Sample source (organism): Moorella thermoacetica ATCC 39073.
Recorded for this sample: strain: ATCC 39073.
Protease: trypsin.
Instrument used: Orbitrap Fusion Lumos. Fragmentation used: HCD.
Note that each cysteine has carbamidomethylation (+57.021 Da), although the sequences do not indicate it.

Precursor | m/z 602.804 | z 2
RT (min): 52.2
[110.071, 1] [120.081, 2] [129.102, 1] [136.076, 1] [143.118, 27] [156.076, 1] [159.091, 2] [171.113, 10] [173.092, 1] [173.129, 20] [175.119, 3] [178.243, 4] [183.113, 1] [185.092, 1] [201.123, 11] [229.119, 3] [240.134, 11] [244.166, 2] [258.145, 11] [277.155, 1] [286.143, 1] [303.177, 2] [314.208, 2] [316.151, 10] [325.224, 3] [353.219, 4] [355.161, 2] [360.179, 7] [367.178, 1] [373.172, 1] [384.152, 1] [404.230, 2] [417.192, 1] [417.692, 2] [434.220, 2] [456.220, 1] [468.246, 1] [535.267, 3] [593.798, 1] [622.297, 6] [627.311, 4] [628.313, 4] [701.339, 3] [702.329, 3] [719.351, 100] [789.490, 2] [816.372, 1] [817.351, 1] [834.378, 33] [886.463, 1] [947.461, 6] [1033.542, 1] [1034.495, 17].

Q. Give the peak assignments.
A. [(175.119, "y1"), (303.177, "y3"), (434.220, "y4"), (535.267, "y5"), (622.297, "y6"), (719.351, "y7"), (360.179, "y7²⁺"), (834.378, "y8"), (417.692, "y8²⁺"), (947.461, "y9"), (1034.495, "y10"), (171.113, "b2"), (258.145, "b3"), (417.192, "y4-NH3"), (701.339, "y7-H2O"), (702.329, "y7-NH3"), (816.372, "y8-H2O"), (817.351, "y8-NH3"), (240.134, "b3-H2O"), (353.219, "b4-H2O"), (468.246, "b5-H2O"), (143.118, "a2"), (593.798, "parent-H2O²⁺"), (173.129, "internal IS-CO"), (183.113, "internal IS-H2O"), (185.092, "internal PS"), (201.123, "internal IS"), (229.119, "internal ID"), (314.208, "internal ISI"), (316.151, "internal SID")]

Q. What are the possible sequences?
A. GISIDPSTMGAR (confidence 0.99)

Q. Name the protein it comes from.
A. NLP/P60 (Moth_2104, Q2RGP3), residues 90 to 101.

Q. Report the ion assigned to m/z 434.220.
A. The ion at m/z 434.220 is y4, corresponding to the last 4 residues (MGAR), charge 1+.